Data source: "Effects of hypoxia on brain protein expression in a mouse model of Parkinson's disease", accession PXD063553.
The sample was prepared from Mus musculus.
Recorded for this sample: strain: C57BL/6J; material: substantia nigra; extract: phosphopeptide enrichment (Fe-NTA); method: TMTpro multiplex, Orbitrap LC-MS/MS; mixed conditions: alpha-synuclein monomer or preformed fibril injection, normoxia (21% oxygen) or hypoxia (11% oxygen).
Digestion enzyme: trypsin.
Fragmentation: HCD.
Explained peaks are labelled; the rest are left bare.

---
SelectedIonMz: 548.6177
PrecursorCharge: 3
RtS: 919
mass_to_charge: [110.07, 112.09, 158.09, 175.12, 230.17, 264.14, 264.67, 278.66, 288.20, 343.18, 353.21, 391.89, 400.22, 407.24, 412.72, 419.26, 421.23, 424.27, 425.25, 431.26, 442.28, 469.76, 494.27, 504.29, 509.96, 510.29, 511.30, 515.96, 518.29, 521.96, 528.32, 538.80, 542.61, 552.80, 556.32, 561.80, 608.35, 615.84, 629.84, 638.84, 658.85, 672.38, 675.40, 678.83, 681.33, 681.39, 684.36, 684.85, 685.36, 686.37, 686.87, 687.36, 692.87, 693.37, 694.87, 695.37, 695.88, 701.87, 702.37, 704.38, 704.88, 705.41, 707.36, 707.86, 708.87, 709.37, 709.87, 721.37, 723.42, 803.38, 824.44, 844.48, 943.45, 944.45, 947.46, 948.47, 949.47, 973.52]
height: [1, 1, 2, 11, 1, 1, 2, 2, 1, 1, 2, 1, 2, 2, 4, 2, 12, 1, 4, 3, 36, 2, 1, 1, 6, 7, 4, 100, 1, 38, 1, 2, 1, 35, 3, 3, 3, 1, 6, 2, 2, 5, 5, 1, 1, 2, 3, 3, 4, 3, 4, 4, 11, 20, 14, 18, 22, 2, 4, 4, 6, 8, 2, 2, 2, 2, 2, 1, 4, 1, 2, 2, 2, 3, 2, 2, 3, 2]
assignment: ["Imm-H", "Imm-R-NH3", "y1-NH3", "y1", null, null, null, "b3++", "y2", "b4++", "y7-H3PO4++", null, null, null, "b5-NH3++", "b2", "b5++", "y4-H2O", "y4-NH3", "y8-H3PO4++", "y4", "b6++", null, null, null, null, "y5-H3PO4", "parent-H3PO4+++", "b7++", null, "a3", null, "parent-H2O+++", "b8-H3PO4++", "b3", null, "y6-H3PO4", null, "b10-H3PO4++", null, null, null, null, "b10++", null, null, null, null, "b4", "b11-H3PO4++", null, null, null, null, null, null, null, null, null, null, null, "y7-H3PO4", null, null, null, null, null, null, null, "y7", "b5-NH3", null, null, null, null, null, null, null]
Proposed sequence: [+304.2071]-GGHERPPS[+79.9663]PGLR - 99%
PTMs: a TMTpro tag on the N-terminus and phosphorylation on S8
Theoretical neutral mass: 1642.8265 Da
Precursor error: +2.9 ppm
Share of listed intensity explained: 53%
Source protein: Pleckstrin homology-like domain family B member 1 (Phldb1, Q6PDH0)